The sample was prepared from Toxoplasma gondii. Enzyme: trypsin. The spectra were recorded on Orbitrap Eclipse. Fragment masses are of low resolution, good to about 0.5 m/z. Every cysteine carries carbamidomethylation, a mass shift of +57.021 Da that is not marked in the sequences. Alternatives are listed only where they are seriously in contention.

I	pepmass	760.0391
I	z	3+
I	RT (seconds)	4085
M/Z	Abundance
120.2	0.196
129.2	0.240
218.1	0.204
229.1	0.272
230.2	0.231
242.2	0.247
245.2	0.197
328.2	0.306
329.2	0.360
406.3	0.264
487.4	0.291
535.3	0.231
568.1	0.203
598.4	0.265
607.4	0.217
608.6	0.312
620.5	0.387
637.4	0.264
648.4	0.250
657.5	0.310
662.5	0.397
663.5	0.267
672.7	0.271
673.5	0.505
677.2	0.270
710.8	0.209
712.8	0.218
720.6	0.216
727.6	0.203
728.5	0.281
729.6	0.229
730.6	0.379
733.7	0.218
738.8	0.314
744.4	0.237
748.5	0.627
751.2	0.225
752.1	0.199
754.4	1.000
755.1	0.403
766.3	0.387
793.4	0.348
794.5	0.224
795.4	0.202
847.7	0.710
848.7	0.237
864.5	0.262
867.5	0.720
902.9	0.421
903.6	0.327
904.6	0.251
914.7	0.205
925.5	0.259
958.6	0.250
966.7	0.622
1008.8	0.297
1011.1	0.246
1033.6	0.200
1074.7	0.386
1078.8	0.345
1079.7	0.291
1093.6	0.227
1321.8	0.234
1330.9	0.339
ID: QEAQQYADEHGILFLETSAK
Match confidence: 0.99
Chemical formula: C100H152N26O35
Mass error: +1.8 ppm
Intensity explained: 35%
Backbone bonds with an ion: 11 of 19
Organism: Toxoplasma gondii
Peak identities: 120.2 F immonium | 129.2 y1-H2O+ | 218.1 y2+ | 329.2 b3+ | 406.3 y4+ | 487.4 y13+++ | 535.3 y5+ | 608.6 y11++ | 620.5 b11-H2O++ | 648.4 y6+ | 730.6 y13++ | 733.7 b13-H2O++ | 748.5 b6+ | 754.4 precursor-H2O+++ | 766.3 y14++ | 847.7 y15++ | 1011.1 y18++ | 1078.8 y10+ | 1079.7 y10+ isotope